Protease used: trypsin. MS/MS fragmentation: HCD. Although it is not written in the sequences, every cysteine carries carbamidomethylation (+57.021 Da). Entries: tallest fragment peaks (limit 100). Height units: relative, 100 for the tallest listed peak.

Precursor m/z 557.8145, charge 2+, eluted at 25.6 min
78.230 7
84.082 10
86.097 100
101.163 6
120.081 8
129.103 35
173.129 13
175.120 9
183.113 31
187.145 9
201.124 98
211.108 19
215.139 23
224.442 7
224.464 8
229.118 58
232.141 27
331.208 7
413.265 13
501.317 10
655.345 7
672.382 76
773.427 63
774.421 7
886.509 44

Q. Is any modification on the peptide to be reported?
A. Modifications to report: none.

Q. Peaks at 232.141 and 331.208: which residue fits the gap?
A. The separation is 99.067, consistent with valine (V) at residue mass 99.068.

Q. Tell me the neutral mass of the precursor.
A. Computed: 1113.614 Da. Method: (m/z − 1.00728) × 2.

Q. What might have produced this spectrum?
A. EVLTNGGLVGR (confidence 99%)

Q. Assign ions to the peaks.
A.
  86.097 imm L/I
  175.120 y1
  187.145 internal-LT-28
  201.124 a2
  211.108 b2-18
  215.139 internal-LT
  229.118 b2
  232.141 y2
  331.208 y3
  501.317 y5
  655.345 y7-17
  672.382 y7
  773.427 y8
  886.509 y9

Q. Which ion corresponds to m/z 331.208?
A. Ion: y3. m/z: 331.208. Corresponds to the last 3 residues (VGR), charge 1+.